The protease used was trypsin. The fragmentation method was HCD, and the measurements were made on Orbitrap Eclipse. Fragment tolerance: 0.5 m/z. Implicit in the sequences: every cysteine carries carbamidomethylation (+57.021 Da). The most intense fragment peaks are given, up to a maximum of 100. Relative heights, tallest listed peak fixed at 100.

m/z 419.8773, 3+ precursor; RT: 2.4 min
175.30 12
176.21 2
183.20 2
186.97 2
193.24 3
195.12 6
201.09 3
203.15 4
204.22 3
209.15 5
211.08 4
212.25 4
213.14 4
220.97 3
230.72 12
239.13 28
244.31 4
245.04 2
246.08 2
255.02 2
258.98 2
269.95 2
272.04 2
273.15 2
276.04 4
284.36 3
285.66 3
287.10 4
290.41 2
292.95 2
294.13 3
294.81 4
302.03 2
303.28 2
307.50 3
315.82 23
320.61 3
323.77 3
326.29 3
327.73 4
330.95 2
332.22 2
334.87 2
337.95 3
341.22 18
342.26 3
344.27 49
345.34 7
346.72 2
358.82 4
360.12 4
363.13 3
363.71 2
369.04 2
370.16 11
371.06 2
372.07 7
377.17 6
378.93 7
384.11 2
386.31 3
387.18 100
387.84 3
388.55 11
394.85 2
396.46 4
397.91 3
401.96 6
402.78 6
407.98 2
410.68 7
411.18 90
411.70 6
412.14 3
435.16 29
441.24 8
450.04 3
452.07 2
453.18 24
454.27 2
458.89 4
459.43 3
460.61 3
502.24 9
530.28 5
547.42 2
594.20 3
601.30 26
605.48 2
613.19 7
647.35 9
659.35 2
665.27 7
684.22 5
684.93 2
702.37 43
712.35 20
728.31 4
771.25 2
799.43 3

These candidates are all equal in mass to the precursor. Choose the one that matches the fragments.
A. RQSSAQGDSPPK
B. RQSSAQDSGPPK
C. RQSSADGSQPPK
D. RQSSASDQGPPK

Answer: C

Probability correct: 0.95
Explained peaks:
341.22  y3
613.19  y6
728.31  y7
799.43  y8
372.07  b3
530.28  b5
702.37  b7
441.24  b4-H2O
344.27  a3
502.24  a5
435.16  y9-NH3 2+ or y9-H2O 2+